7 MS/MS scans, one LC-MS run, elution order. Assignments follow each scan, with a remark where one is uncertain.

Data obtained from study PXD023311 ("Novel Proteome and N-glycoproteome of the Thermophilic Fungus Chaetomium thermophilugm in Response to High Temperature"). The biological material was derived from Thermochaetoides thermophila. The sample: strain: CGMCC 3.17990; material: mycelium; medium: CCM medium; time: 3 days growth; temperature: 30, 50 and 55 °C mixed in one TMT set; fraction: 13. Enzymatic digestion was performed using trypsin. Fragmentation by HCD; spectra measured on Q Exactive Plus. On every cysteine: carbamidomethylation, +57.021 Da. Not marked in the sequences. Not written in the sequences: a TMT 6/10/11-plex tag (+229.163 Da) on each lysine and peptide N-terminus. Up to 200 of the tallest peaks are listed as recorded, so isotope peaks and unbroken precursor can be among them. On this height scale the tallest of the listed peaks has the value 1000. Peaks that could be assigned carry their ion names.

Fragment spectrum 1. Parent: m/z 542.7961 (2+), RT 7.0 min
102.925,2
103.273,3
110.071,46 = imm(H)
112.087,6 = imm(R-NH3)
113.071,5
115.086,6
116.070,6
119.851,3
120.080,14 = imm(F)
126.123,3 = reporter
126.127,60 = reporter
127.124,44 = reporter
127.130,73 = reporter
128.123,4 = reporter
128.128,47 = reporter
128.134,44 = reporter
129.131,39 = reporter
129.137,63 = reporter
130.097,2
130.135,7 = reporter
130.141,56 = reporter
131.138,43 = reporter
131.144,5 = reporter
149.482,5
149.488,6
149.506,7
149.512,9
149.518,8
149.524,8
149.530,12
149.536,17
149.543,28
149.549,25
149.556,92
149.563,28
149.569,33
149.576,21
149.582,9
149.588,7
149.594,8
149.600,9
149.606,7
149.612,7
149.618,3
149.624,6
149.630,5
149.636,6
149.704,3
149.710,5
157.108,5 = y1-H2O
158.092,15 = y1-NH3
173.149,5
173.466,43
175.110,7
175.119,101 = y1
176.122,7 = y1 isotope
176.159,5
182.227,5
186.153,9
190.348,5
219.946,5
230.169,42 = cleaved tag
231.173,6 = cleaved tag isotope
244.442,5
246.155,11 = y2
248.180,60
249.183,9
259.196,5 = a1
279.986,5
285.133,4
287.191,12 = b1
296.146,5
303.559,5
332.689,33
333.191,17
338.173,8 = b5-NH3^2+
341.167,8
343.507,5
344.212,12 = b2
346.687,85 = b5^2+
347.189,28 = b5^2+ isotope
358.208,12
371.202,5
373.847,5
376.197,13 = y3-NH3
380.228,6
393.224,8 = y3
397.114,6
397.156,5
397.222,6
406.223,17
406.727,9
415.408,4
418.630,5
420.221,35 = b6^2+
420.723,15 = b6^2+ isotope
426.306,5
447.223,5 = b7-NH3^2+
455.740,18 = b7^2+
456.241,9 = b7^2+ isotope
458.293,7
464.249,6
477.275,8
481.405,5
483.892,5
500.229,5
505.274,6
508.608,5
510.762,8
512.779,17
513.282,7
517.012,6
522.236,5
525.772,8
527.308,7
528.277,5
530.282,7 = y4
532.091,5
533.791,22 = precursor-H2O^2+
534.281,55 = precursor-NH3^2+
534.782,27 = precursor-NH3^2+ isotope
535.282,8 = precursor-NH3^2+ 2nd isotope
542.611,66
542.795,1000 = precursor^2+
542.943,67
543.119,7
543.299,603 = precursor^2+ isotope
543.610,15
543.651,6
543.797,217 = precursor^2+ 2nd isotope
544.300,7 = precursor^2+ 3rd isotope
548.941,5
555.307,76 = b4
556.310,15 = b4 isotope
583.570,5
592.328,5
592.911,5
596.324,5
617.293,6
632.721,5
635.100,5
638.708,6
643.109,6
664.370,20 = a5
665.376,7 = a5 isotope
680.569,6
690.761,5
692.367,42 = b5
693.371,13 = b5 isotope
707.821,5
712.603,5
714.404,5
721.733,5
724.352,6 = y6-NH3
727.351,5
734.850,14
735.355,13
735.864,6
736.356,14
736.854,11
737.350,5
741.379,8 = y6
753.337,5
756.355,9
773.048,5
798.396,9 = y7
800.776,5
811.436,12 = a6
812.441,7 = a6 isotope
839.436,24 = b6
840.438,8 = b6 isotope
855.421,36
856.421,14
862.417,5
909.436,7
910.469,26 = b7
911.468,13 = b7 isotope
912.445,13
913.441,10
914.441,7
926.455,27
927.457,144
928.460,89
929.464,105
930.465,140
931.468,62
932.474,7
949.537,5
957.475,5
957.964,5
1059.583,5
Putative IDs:
#1 GGPNHFAR (prob. 98%)
PTMs: only the fixed ones
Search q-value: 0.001
Measured neutral mass: 1083.578 Da

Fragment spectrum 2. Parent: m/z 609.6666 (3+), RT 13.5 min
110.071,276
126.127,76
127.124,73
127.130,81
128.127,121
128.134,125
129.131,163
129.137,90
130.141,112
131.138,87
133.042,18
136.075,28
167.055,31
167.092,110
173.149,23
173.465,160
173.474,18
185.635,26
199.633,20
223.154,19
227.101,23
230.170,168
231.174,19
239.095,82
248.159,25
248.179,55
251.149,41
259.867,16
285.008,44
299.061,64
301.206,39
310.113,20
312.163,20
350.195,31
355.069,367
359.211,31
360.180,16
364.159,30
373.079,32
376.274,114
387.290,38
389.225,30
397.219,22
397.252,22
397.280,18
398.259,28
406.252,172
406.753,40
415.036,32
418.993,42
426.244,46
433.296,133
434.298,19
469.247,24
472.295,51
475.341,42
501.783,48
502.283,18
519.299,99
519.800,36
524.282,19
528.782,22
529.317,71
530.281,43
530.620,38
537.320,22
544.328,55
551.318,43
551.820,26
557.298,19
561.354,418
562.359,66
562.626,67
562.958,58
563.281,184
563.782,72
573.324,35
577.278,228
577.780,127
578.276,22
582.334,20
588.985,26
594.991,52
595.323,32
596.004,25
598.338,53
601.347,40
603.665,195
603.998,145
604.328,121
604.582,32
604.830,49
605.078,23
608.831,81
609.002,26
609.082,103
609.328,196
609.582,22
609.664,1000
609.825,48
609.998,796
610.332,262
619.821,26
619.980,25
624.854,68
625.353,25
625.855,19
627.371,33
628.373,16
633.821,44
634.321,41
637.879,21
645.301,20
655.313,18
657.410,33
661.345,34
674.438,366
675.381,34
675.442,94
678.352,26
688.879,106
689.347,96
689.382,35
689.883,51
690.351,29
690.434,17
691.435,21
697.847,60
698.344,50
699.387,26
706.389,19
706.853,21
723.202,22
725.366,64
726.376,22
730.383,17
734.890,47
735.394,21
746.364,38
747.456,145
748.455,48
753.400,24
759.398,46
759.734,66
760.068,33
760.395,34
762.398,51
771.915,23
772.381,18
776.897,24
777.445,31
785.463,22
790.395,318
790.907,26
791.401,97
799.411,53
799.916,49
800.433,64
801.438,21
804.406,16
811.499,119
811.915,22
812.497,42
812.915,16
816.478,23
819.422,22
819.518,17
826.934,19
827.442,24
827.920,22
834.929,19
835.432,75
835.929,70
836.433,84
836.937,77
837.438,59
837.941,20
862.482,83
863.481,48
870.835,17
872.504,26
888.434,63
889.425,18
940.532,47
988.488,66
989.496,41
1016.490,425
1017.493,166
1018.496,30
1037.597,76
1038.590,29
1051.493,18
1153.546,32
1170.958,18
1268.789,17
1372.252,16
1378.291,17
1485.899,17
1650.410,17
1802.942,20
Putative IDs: no reliable match
Measured neutral mass: 1825.978 Da

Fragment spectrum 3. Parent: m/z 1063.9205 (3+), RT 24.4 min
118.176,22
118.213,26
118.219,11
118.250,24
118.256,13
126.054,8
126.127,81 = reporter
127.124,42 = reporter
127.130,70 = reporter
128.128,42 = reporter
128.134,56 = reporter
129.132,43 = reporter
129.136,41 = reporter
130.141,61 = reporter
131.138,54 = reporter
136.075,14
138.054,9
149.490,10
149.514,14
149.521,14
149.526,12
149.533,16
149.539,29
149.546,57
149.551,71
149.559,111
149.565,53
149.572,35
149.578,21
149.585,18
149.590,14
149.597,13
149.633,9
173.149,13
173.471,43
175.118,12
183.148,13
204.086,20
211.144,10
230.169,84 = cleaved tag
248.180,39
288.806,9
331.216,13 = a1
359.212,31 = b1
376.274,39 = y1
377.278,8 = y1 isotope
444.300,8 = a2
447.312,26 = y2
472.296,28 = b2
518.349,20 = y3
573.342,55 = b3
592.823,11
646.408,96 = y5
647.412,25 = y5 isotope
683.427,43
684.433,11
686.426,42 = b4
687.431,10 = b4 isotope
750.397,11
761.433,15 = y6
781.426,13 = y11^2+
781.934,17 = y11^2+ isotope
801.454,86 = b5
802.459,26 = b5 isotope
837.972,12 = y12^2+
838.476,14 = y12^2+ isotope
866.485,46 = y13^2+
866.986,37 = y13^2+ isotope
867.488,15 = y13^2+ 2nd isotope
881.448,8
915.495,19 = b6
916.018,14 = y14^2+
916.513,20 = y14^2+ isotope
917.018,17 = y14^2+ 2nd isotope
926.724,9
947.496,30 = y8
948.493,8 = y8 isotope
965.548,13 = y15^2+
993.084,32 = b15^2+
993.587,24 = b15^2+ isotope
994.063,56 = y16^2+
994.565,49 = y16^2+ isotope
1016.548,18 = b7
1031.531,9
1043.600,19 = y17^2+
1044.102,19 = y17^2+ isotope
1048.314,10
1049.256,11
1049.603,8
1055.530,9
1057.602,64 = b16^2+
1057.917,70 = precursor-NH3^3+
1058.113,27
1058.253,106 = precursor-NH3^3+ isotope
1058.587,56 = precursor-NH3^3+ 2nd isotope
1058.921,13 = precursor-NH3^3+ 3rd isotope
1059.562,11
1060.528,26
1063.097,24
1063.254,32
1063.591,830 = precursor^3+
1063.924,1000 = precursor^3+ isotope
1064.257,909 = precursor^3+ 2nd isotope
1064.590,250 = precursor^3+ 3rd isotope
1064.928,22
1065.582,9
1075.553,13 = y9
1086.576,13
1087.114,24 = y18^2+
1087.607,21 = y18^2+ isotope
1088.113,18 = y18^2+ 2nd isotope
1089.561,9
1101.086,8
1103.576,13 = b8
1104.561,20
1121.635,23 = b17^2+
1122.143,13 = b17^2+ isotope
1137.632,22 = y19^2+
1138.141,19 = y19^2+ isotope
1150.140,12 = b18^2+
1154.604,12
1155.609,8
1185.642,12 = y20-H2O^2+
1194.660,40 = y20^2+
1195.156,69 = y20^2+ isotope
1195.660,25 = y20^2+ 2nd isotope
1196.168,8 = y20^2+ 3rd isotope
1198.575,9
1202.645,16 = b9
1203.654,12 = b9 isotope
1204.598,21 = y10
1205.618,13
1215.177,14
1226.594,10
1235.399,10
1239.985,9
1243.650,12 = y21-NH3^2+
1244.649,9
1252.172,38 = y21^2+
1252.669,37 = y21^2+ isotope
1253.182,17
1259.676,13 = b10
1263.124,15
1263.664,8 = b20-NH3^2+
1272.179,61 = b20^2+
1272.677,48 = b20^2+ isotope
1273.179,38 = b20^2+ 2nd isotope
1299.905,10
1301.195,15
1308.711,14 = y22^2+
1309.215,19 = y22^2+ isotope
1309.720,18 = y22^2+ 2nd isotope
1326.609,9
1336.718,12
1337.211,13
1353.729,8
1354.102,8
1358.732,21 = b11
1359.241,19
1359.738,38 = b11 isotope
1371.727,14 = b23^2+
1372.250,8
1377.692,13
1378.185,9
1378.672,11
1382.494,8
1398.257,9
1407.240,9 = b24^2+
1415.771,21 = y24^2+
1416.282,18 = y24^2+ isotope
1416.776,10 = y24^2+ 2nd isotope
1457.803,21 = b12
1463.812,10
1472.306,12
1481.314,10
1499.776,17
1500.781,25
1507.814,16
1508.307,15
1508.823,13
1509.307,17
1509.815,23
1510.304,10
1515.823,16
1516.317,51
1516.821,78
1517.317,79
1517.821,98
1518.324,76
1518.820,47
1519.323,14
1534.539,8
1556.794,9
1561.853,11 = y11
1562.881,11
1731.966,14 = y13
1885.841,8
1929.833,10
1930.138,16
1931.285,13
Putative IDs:
#1 ELTIDNTSVGVVGIKEQGEDGAAAK selected as M+1 (prob. 99%)
PTMs: only the fixed ones
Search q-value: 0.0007
Measured neutral mass: 3188.740 Da (M+1 peak)

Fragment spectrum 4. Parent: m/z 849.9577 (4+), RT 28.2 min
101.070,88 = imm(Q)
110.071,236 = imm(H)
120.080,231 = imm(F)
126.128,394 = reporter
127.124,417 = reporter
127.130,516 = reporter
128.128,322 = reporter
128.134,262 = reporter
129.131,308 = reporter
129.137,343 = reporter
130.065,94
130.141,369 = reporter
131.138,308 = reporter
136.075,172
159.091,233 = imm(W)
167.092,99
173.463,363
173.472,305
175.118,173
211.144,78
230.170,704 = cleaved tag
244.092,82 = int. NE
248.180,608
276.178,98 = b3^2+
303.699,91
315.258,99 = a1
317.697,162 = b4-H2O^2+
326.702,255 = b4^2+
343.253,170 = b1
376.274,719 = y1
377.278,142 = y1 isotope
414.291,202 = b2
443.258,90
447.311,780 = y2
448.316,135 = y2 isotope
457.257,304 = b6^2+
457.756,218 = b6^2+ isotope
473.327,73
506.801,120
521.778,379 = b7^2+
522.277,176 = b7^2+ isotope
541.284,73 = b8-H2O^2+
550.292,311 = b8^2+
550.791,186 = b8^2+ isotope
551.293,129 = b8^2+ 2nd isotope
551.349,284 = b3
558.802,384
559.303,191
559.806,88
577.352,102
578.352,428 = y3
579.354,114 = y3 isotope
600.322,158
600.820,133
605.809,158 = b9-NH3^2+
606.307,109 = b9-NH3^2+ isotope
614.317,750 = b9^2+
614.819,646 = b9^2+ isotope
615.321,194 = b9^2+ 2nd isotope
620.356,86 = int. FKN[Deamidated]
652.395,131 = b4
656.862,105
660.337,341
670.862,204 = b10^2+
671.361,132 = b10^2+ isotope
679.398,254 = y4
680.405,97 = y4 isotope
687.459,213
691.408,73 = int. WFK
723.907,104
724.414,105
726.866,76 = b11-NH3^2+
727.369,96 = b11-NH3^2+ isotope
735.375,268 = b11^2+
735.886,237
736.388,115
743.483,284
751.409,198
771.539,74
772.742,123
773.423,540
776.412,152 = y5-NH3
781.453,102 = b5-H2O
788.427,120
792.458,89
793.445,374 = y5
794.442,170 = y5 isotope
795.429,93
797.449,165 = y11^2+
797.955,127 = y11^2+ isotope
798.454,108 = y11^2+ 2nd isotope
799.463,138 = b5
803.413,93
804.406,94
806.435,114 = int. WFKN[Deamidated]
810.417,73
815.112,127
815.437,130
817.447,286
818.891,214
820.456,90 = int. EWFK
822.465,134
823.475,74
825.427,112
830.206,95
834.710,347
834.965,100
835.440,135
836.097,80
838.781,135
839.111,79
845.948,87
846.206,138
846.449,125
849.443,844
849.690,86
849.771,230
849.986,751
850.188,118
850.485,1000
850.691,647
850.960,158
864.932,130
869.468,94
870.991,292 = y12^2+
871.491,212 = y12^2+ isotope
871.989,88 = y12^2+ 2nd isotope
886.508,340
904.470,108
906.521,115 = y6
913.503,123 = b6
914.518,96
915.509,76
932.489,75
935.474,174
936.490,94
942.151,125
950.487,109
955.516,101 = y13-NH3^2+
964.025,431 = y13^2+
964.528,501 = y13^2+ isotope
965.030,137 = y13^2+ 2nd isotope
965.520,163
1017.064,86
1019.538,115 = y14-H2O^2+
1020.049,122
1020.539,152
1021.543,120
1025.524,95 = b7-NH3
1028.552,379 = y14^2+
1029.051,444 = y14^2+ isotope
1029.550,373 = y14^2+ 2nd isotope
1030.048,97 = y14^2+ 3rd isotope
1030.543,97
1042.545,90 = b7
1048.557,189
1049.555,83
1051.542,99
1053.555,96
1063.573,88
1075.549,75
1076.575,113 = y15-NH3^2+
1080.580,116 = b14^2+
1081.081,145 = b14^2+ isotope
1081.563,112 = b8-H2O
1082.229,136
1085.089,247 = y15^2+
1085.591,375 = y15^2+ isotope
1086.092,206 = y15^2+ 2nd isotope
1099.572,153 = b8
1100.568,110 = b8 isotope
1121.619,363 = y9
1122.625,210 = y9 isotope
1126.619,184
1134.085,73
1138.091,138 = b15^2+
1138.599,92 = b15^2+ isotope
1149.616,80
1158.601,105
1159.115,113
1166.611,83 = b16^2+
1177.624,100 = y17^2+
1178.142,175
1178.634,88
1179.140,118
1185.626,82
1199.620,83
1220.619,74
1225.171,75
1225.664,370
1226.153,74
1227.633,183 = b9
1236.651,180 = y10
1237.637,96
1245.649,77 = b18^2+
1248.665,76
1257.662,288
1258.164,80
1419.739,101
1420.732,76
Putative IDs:
#1 LAHTFNEGQIEWFKN[Deamidated]GSALNTMAK selected as M+1 (prob. 90%)
PTMs: deamidation on N15
Measured neutral mass: 3395.802 Da (M+1 peak)

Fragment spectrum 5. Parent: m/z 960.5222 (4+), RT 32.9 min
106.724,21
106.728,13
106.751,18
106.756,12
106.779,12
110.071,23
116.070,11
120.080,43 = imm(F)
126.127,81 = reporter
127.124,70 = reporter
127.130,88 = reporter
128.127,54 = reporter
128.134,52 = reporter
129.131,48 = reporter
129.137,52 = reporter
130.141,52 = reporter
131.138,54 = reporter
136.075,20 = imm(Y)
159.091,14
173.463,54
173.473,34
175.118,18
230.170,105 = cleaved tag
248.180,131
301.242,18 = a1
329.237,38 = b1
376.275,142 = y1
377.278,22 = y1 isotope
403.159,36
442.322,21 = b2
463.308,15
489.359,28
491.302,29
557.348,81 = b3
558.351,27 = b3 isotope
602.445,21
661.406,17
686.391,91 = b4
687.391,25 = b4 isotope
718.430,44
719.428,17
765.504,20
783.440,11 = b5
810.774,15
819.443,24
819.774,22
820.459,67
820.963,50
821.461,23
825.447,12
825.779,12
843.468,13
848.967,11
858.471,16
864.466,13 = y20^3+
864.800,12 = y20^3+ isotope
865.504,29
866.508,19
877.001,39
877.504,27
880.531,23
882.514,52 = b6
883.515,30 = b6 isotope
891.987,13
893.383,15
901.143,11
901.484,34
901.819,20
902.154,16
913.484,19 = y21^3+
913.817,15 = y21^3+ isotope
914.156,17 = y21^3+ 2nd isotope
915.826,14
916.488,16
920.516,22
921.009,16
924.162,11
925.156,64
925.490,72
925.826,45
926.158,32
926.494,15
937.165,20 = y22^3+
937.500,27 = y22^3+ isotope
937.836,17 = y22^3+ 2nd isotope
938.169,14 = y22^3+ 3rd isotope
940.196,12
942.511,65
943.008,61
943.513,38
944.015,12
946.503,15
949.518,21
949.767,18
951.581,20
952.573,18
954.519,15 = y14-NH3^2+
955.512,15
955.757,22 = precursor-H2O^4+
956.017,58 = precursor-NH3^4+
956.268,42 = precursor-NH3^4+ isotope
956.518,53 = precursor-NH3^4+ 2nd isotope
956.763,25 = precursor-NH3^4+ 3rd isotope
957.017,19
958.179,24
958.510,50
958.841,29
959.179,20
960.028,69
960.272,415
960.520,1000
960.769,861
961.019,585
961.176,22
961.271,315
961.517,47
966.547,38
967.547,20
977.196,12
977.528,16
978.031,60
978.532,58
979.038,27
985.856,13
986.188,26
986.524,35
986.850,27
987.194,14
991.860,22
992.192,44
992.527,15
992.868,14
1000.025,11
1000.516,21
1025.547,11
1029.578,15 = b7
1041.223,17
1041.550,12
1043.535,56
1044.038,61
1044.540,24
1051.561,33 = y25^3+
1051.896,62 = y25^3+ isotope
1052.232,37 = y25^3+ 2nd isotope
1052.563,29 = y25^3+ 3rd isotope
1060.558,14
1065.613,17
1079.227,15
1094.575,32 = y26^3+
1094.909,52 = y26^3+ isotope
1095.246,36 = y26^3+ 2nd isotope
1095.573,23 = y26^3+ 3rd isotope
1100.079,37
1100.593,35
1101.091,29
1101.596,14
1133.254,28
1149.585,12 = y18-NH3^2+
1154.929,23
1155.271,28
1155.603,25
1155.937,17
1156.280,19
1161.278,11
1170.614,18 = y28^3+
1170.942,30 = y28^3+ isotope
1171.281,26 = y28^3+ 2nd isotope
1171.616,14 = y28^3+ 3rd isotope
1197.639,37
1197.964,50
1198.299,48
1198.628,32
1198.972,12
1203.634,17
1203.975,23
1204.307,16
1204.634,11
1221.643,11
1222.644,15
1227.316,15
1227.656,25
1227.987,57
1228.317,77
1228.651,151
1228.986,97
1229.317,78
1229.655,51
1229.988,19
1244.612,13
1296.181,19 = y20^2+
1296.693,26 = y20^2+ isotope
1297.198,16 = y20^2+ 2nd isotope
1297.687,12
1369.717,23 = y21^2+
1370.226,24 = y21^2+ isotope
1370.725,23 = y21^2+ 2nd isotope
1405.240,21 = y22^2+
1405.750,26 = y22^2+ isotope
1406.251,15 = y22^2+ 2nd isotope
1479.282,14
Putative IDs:
#1 VIDEPVFAFYLSDTSGQSEVTFGGIDKTK selected as M+1 (prob. 75%)
Measured neutral mass: 3838.060 Da (M+1 peak)

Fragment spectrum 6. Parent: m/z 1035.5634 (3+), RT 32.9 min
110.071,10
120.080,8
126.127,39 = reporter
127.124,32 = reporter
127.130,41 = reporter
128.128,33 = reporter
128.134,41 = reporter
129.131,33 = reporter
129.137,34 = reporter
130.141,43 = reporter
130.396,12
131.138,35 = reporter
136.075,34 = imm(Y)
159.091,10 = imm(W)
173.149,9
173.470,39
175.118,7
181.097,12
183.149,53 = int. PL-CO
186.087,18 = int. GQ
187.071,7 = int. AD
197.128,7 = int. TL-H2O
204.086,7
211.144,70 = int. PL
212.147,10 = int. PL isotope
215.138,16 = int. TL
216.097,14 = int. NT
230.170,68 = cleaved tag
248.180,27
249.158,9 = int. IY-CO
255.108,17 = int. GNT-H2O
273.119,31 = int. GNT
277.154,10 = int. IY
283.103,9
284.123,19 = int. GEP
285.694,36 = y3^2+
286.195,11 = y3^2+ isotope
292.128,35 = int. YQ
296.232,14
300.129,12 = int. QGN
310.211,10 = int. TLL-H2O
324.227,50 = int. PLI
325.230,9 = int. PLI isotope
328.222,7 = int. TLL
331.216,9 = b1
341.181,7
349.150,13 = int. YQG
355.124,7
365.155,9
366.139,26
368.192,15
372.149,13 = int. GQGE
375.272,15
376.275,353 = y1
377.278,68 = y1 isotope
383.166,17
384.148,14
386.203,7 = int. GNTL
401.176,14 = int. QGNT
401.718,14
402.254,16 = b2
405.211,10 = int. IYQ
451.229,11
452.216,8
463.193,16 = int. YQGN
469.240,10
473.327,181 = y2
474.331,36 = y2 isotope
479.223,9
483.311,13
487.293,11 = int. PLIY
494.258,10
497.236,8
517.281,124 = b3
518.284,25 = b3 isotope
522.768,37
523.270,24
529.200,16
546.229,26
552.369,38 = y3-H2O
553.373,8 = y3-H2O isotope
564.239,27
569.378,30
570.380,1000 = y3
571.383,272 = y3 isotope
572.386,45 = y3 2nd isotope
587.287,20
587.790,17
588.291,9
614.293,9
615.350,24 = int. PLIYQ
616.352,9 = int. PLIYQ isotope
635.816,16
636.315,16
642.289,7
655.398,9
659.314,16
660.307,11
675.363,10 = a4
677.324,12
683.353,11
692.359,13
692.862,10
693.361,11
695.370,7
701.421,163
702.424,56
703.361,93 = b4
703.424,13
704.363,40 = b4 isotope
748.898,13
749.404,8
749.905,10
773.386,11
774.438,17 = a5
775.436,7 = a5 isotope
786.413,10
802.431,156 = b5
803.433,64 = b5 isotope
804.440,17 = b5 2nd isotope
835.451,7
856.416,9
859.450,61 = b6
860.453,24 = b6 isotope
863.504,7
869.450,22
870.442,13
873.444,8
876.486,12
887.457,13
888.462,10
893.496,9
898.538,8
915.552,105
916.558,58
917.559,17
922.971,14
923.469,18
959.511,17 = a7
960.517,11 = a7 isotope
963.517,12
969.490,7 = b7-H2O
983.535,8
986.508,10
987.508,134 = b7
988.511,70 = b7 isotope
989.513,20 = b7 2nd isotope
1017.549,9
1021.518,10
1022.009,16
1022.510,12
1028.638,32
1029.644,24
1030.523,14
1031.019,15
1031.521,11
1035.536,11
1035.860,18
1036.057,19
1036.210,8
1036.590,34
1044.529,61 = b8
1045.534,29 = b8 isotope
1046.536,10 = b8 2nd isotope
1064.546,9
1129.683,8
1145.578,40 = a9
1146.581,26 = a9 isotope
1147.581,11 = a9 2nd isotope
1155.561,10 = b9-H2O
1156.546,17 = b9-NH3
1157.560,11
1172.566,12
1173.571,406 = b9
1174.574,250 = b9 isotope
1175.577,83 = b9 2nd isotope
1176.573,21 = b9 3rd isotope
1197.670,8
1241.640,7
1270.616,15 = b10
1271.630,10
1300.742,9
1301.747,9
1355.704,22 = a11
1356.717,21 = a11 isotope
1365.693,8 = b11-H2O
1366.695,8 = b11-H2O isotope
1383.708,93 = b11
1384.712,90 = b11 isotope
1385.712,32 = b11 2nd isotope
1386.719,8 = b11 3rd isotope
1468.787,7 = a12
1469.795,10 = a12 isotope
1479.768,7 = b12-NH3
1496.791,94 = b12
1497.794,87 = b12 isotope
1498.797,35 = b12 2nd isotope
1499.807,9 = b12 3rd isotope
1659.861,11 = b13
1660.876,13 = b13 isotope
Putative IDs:
#1 TADWVGQGEPLIYQGNTLLTM[Oxidation]PPK selected as M+1 (prob. 90%)
PTMs: oxidation on M21
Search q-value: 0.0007
Measured neutral mass: 3103.668 Da (M+1 peak)

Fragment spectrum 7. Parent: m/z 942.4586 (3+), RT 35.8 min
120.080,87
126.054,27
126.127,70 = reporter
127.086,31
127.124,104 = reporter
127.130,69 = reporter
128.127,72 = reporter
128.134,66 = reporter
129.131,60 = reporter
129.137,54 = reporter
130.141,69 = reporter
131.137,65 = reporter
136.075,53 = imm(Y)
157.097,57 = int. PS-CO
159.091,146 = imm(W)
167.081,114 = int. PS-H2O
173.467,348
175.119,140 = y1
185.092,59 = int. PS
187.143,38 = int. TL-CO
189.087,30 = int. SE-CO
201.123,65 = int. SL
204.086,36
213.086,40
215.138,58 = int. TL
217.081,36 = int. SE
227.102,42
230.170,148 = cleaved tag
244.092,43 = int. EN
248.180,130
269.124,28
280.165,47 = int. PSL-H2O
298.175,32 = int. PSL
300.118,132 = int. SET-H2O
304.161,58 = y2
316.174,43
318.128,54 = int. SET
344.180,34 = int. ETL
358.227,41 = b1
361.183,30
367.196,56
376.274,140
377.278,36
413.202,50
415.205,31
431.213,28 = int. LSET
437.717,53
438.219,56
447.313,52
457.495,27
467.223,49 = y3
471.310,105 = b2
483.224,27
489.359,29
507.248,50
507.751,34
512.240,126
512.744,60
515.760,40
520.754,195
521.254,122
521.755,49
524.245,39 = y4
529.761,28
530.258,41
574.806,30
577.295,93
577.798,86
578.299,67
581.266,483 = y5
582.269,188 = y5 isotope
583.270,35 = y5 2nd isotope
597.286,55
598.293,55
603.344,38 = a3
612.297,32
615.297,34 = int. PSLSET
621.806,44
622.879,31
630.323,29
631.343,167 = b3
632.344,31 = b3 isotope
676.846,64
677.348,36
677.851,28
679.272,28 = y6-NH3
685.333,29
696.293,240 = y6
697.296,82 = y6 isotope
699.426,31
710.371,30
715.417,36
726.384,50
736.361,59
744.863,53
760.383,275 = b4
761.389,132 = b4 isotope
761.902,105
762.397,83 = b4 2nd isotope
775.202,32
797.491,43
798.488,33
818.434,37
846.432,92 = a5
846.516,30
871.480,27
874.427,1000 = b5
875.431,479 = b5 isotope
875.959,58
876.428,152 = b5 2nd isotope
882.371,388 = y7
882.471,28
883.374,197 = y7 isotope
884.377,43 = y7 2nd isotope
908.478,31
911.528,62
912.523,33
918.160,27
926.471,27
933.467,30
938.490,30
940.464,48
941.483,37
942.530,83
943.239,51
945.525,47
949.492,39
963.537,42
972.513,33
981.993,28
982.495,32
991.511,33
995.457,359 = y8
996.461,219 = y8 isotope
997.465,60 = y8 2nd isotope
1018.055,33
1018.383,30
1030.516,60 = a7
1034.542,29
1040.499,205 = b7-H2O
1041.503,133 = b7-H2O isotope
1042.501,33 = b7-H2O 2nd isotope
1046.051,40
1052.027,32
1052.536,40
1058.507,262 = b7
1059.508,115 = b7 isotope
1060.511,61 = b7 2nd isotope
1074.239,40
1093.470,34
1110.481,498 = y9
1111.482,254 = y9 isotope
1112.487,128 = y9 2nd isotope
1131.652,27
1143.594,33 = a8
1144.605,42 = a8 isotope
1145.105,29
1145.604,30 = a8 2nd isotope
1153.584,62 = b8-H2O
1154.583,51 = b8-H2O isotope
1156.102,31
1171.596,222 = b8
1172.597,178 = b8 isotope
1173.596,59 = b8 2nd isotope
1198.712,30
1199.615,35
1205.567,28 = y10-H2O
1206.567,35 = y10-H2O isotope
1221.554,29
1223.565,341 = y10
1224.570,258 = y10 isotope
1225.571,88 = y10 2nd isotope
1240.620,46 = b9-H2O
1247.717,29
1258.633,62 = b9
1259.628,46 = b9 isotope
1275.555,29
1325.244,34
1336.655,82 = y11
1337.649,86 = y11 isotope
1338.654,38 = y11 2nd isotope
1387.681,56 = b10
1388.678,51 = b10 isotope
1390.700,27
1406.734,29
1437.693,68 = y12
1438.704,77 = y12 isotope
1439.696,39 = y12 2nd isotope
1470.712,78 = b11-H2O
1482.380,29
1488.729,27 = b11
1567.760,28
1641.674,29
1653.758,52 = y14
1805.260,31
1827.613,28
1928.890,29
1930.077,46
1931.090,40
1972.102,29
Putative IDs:
#1 QLCENPSLSETLLDLWDGGYER selected as M+1 (prob. 99%)
PTMs: only the fixed ones
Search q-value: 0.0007
Measured neutral mass: 2824.354 Da (M+1 peak)